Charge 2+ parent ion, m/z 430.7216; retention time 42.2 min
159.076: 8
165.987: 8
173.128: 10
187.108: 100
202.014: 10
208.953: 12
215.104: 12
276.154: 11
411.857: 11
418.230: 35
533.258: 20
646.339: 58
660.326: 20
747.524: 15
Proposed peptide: DVLDAAEK, 99%
Monoisotopic mass: 859.4287 Da
Matched intensity: 72%
Observed mass: 859.429 Da
Explained peaks: 187.108 [a(2)], 215.104 [b(2)], 276.154 [y(2)], 418.230 [y(4)], 533.258 [y(5)], 646.339 [y(6)]

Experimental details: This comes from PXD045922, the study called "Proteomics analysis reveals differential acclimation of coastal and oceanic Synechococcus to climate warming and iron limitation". Proteolysis: trypsin. Instrument used: Q Exactive.